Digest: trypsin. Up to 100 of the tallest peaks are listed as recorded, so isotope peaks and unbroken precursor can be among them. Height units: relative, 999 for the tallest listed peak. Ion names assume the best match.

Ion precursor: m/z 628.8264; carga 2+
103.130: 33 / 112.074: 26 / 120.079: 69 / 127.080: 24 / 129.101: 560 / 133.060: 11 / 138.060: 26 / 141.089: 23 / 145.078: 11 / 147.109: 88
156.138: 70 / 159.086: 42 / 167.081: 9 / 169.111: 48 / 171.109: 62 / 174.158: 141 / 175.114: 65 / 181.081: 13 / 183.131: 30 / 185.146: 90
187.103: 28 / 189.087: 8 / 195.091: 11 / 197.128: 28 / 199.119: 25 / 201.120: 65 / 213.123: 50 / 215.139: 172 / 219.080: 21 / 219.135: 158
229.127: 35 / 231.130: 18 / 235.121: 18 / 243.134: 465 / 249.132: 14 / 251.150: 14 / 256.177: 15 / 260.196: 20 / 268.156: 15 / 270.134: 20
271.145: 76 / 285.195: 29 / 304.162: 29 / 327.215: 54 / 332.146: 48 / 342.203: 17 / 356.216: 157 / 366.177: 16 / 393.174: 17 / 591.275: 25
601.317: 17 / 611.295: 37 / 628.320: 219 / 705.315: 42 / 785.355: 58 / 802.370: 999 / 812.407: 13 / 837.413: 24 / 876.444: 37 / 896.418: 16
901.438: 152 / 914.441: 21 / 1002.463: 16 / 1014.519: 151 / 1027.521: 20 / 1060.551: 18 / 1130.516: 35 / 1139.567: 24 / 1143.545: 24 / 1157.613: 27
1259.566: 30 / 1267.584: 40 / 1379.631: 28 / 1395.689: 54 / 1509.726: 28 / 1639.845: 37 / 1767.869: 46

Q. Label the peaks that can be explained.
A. y2 at 304.162, y5 at 591.275, y6 at 705.315, y7 at 802.370, y8 at 901.438, y9 at 1014.519, b2 at 243.134, b3 at 356.216, y7-NH3 at 785.355, y7-NH3++ at 393.174, a2 at 215.139, int. VP at 197.128, int. EIV at 342.203

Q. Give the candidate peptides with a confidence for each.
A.
1. LEIVPNSAEER (very strong, 99%)

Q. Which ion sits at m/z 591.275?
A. m/z 591.275 represents y5, namely the last 5 residues (SAEER), charge 1+.